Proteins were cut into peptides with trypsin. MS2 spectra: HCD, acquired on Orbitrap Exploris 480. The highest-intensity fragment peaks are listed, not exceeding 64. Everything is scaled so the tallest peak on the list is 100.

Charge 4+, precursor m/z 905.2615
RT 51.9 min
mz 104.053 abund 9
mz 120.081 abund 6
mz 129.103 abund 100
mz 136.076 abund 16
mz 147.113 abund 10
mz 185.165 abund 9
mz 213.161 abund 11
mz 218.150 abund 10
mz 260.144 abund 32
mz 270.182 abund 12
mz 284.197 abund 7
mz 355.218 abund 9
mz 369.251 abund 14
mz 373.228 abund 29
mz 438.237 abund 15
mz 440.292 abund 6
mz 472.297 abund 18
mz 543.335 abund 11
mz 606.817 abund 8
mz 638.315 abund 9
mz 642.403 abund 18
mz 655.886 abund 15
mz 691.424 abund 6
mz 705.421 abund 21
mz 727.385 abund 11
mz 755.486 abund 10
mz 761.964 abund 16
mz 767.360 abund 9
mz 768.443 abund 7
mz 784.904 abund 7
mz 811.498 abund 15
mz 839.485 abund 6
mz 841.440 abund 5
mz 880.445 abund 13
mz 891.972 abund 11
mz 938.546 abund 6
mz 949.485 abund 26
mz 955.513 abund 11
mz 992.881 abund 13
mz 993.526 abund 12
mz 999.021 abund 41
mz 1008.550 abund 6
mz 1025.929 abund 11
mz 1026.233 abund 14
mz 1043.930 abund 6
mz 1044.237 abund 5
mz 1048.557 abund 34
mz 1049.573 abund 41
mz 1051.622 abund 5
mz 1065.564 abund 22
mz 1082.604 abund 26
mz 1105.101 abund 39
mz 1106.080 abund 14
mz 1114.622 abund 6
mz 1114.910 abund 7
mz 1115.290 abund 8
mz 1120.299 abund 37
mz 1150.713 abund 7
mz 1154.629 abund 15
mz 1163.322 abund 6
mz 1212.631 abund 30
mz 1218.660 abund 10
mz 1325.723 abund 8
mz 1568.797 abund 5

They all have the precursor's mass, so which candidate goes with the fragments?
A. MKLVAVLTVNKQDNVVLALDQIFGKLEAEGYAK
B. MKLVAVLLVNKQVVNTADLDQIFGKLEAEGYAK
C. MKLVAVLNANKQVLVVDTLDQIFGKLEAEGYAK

(C)
A count of matched b and y ions gives 25 for A, 25 for B and 36 for C.

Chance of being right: 0.99
Labelled peaks: 104.053 imm. M | 120.081 imm. F | 129.103 y1-H2O | 136.076 imm. Y | 147.113 y1 | 185.165 int LV-CO | 213.161 int LV | 218.150 y2 | 260.144 b2 | 270.182 int VAV | 284.197 int LVA | 355.218 b3-H2O | 373.228 b3 | 438.237 y4 | 440.292 int QVLV | 472.297 b4 | 543.335 b5 | 606.817 y11^2 | 638.315 y6 | 642.403 b6 | 655.886 b12^2 | 705.421 b13^2 | 727.385 y13^2 | 755.486 b7 | 761.964 b14^2 | 767.360 y7 | 784.904 y14^2 | 811.498 b15^2 | 841.440 y15^2 | 880.445 y8 | 891.972 y16^2 | 949.485 y17^2 | 992.881 y27^3 | 999.021 y18^2 | 1008.550 y9 | 1048.557 y19^2 | 1049.573 y29^3 | 1065.564 y10 | 1082.604 y30^3 | 1105.101 y20^2 | 1120.299 y31^3 | 1154.629 y21^2 | 1212.631 y11 | 1218.660 y22^2 | 1325.723 y12 | 1568.797 y14